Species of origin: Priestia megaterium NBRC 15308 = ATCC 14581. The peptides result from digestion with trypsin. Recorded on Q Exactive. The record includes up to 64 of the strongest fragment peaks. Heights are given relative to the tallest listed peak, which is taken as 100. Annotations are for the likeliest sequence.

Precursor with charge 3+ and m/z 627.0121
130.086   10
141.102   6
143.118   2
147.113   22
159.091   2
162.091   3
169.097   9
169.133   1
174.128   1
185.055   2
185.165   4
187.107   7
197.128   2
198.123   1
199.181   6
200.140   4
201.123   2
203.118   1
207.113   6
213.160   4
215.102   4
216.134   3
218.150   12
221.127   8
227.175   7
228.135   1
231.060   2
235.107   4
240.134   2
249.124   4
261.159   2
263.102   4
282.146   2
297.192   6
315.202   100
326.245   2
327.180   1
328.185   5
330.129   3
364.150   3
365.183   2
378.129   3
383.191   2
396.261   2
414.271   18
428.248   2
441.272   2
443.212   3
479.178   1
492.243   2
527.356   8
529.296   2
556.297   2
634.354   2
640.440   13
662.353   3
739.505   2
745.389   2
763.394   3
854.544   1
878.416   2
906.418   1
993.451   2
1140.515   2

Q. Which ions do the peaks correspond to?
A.
y1 +K: 147.11
y2 +A: 218.15
y3 +P: 315.20
y4 +V: 414.27
y5 +L: 527.36
y6 +L: 640.44
y7 +V: 739.51
y8 +D: 854.54
b2 +FS: 235.11
b4 +KE: 492.24
b6 +GL: 662.35
b7 +T: 763.39
b10 +FDD: 1140.52
y1-NH3: 130.09
y2-H2O: 200.14
y2-NH3: 201.12
y3-H2O: 297.19
y4-H2O: 396.26
b7-H2O: 745.39
a2: 207.11
a6: 634.35
int(PA-CO): 141.10
int(PA): 169.10
int(VP-CO): 169.13
int(VL-CO): 185.17
int(DV-CO): 187.11
int(VP): 197.13
int(SK-H2O): 198.12
int(LL-CO): 199.18
int(VL): 213.16
int(DV): 215.10
int(SK): 216.13
int(TF-CO): 221.13
int(LL): 227.18
int(DD): 231.06
int(TF): 249.12
int(FD): 263.10
int(VLL): 326.25
int(DVL): 328.19
int(DDV): 330.13
int(TFD): 364.15
int(FDD): 378.13
int(KEGL): 428.25
int(DVLL): 441.27
int(DDVL): 443.21
int(TFDD): 479.18

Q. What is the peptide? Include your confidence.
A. {"FSKEGLTFDDVLLVPAK": "almost certain"}

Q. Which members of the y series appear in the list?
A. y1, y2, y3, y4, y5, y6, y7 and y8.